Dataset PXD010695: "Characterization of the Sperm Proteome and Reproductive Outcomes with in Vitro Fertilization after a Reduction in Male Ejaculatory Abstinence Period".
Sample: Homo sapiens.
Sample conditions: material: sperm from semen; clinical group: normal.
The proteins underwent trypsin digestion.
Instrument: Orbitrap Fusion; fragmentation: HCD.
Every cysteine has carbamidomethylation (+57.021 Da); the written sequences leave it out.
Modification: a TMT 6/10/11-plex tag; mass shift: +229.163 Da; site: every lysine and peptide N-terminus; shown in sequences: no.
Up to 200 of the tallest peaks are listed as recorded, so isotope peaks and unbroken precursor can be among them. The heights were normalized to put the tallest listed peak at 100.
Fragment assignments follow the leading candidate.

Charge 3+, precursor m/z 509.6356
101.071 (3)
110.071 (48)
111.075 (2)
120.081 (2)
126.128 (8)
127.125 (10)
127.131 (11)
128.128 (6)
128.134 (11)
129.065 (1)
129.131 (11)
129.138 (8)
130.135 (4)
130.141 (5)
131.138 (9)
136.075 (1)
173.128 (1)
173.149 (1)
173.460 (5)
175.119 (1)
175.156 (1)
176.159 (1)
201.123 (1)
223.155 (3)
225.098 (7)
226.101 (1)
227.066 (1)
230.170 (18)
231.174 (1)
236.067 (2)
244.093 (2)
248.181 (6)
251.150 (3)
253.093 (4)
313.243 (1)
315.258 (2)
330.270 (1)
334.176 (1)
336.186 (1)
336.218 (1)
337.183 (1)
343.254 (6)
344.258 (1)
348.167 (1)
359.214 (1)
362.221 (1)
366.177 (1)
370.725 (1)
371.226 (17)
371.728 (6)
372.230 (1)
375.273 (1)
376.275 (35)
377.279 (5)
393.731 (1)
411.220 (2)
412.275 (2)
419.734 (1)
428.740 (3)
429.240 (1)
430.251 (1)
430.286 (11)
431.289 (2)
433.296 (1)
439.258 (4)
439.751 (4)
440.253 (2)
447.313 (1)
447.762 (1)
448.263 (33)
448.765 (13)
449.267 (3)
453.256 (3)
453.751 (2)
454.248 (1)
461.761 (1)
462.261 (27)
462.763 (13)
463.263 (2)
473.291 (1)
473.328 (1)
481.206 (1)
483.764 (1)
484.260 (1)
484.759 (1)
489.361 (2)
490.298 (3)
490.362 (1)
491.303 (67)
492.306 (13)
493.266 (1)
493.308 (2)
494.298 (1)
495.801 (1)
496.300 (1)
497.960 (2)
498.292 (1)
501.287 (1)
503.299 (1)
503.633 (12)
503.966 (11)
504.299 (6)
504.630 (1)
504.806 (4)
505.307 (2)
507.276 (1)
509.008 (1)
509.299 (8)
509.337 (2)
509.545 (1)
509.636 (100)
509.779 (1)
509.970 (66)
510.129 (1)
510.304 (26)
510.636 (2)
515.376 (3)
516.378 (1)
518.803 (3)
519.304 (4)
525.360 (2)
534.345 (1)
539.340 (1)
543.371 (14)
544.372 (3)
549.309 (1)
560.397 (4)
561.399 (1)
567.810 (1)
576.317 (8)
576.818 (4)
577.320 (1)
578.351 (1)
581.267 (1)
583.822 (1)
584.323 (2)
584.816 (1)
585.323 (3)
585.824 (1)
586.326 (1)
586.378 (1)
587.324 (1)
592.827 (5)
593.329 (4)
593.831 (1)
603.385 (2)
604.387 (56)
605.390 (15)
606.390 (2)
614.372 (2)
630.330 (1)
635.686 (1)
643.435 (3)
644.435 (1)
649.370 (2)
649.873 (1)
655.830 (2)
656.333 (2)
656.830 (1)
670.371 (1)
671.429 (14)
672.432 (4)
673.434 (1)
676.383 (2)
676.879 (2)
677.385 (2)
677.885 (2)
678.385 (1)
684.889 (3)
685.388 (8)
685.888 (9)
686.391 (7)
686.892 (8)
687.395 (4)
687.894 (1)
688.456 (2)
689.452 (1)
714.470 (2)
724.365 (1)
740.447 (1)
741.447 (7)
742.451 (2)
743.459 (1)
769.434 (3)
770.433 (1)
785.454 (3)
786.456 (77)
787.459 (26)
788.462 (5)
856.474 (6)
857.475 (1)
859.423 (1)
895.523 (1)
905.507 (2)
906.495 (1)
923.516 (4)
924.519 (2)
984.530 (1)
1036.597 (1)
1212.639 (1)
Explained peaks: immonium Q (101.071), immonium H (110.071), immonium H iso1 (111.075), tag reporter (126.128), tag reporter (127.125), tag reporter (127.131), tag reporter (128.128), tag reporter (128.134), tag reporter (129.131), tag reporter (129.138), tag reporter (130.135), tag reporter (130.141), tag reporter (131.138), int. SL-CO (173.128), int. SL (201.123), int. HL-CO (223.155), int. DH-CO (225.098), int. DH-CO iso1 (226.101), tag ion (230.170), tag ion iso1 (231.174), int. QD (244.093), int. HL (251.150), int. DH (253.093), a_1 (315.258), b_1 (343.254), b_1 iso1 (344.258), y_4-H2O++ (362.221), int. DHL (366.177), y_4++ (371.226), y_4++ iso1 (371.728), y_4++ iso2 (372.230), y_1 (376.275), y_1 iso1 (377.279), b_2-H2O (412.275), y_5-H2O++ (419.734), y_5++ (428.740), y_5++ iso1 (429.240), b_2 (430.286), b_2 iso1 (431.289), b_6-H2O++ (453.256), b_6-NH3++ (453.751), b_6++ (462.261), b_6++ iso1 (462.763), b_6++ iso2 (463.263), y_2-H2O (473.291), int. DHLD (481.206), y_6-H2O++ (483.764), y_6-NH3++ (484.260), y_6-NH3++ iso1 (484.759), y_2 (491.303), y_2 iso1 (492.306), y_2 iso2 (493.308), precursor-H2O+++ (503.633), precursor-H2O+++ iso1 (503.966), precursor-H2O+++ iso2 (504.299), precursor-H2O+++ iso3 (504.630), precursor+++ (509.636), precursor+++ iso1 (509.970), precursor+++ iso2 (510.304), precursor+++ iso3 (510.636), a_3 (515.376), a_3 iso1 (516.378), b_7++ (518.803), b_7++ iso1 (519.304), b_3-H2O (525.360), b_3 (543.371), b_3 iso1 (544.372), y_7++ (549.309), b_8++ (576.317), b_8++ iso1 (576.818), b_8++ iso2 (577.320), y_8-H2O++ (583.822), y_3-H2O (586.378), y_8++ (592.827), y_8++ iso1 (593.329), y_8++ iso2 (593.831), y_3 (604.387), y_3 iso1 (605.390), y_3 iso2 (606.390), a_4 (643.435), a_4 iso1 (644.435), b_4 (671.429), b_4 iso1 (672.432), b_4 iso2 (673.434), y_4 (741.447), y_4 iso1 (742.451), y_4 iso2 (743.459), b_5-NH3 (769.434), b_5-NH3 iso1 (770.433), b_5 (786.456), b_5 iso1 (787.459), b_5 iso2 (788.462), y_5 (856.474), y_5 iso1 (857.475), a_6 (895.523), b_6-H2O (905.507), b_6-NH3 (906.495), b_6 (923.516), b_6 iso1 (924.519), y_6 (984.530), b_7 (1036.597)
Leading candidate: ISLQDHLDK
Confidence in the match: 99%
Molecular formula: C62[13C]8H117N15[15N]2O20
Monoisotopic mass: 1525.8870 Da
Precursor error: -1.3 ppm
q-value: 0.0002
Protein match: Hyaluronidase PH-20 (SPAM1, P38567)
Residues: 118-126
Protein's organism: Homo sapiens
Order not shown by the fragments: none